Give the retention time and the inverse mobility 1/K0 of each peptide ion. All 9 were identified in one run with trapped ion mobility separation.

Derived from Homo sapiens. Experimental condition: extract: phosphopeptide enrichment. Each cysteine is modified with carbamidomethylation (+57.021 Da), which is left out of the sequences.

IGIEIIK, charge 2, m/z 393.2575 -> 1/K0 0.738, RT 28.9 min
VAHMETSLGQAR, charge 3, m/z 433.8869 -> 1/K0 0.735, RT 13.5 min
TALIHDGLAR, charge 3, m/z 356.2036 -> 1/K0 0.734, RT 17.3 min
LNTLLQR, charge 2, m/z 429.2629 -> 1/K0 0.761, RT 19.8 min
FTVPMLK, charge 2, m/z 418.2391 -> 1/K0 0.750, RT 32.6 min
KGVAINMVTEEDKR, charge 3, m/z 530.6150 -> 1/K0 0.815, RT 17.6 min
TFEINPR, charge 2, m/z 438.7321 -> 1/K0 0.783, RT 20.3 min
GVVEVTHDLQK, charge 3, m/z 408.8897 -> 1/K0 0.690, RT 17.4 min
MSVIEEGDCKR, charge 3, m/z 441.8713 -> 1/K0 0.745, RT 13.4 min